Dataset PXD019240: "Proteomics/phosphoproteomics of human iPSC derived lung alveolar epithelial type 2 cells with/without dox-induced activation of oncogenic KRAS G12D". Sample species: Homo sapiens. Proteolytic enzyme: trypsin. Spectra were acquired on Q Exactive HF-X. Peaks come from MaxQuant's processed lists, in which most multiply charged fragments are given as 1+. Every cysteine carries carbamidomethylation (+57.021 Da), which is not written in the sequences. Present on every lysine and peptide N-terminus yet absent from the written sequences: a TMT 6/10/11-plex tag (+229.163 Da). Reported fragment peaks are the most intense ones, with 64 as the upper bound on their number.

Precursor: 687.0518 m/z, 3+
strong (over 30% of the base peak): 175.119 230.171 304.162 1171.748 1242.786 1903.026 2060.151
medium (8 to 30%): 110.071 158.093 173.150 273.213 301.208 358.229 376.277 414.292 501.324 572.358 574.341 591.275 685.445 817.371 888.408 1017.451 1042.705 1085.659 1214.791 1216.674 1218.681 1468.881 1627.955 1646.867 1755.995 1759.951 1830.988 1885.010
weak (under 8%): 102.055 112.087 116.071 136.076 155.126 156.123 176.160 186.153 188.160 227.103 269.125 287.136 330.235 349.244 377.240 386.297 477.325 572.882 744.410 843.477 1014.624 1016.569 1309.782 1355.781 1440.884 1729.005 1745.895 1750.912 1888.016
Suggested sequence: ALSALKEAPETGEER, 99%
Mass error: -1.3 ppm; Share of listed intensity explained: 55%; Bonds covered: 11 of 14; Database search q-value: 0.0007; Protein match: Nucleolar protein 9 (NOP9, Q86U38); Measured neutral mass: 2058.134 Da
Marked peaks: 102.055 imm E; 112.087 imm R-NH3; 158.093 y1-NH3; 175.119 y1; 227.103 internal PE; 230.171 intact tag; 273.213 a1; 287.136 y2-NH3; 301.208 b1; 304.162 y2; 386.297 a2; 414.292 b2; 501.324 b3; 572.358 b4; 591.275 y5; 685.445 b5; 817.371 y7; 888.408 y8; 1017.451 y9; 1042.705 b6; 1171.748 b7; 1214.791 a8; 1242.786 b8; 1440.884 a10; 1468.881 b10; 1755.995 b13